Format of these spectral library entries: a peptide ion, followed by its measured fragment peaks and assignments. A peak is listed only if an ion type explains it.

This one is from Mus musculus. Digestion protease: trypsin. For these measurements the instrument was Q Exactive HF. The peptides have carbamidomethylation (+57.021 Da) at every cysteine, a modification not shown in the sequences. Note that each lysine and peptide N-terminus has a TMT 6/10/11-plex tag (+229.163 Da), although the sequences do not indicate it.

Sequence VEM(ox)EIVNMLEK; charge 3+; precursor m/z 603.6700
102.056	8	immonium E
104.054	4	immonium M
230.170	100	cleaved tag
301.244	3	a1
329.238	7	b1
376.276	49	y1
458.281	12	b2
487.309	6	y2-H2O
505.319	31	y2
529.319	6	y7-H2O++
541.319	5	b3-CH4SO
605.317	9	b3
618.403	18	y3
670.362	18	b4-CH4SO
706.365	6	a4
734.360	33	b4
749.444	4	y4
783.446	6	b5-CH4SO
819.449	3	a5
847.444	11	b5
863.490	5	y5
946.513	3	b6
996.561	3	b7-CH4SO
1060.560	3	b7
Est. probability: 0.99

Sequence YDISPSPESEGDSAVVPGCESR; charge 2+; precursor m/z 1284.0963
155.082	6	int PG
175.119	9	y1
227.103	4	int PE
230.171	58	cleaved tag
262.151	12	y2
314.135	3	int SPE
315.113	5	int PGC
365.239	9	a1
393.235	12	b1
444.155	5	int PGCE
508.261	100	b2
593.351	8	a3
615.227	3	int PESEGD
621.346	21	b3
680.384	7	a4
688.274	11	y6-NH3
690.368	4	b4-H2O
705.300	38	y6
708.378	23	b4
804.368	8	y7
864.467	3	a6
892.463	9	b6
903.437	3	y8
974.470	3	y9
1061.507	23	y10
1233.556	5	y12
1449.626	4	y14
1859.804	4	y18
1860.816	6	y18 13C
Est. probability: 0.99

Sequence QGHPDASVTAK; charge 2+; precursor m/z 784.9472
110.072	11	immonium H
167.093	6	int GH-CO
195.088	10	int GH
213.087	9	int PD
230.171	97	cleaved tag
235.120	3	int HP
284.124	12	int PDA
330.234	29	a1
358.229	58	b1
371.157	7	int PDAS
376.276	41	y1
382.699	3	b5++
387.255	5	a2
415.251	67	b2
447.313	30	y2
524.315	100	a3
548.362	45	y3
552.310	84	b3
647.429	12	y4
734.461	15	y5
764.391	37	b5
776.436	3	precursor-NH3++
787.489	3	y6-H2O
805.499	38	y6
807.432	3	a6
835.429	8	b6
894.462	3	a7
903.498	3	y7-NH3
904.445	7	b7-H2O
920.528	10	y7
922.459	8	b7
993.530	5	a8
999.570	6	y8-H2O
1017.580	74	y8
1021.525	4	b8
1104.565	4	b9-H2O
1122.570	3	b9
1154.634	3	y9
1211.653	7	y10
Est. probability: 0.99

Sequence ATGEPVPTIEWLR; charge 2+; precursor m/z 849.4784
102.056	8	immonium E
112.087	5	immonium R-NH3
158.093	8	y1-NH3
159.092	13	immonium W
175.119	35	y1
230.171	100	cleaved tag
271.177	5	y2-NH3
273.213	18	a1
288.204	7	y2
294.181	5	int PVP
301.208	19	b1
374.262	5	a2
402.255	7	b2
441.235	10	int PTIE
459.277	8	b3
474.283	11	y3
560.326	15	a4
588.320	28	b4
685.372	11	b5
756.447	8	a6
784.441	22	b6
914.511	11	y7
982.546	7	b8
1110.634	24	y9
1397.752	7	y12
Est. probability: 0.99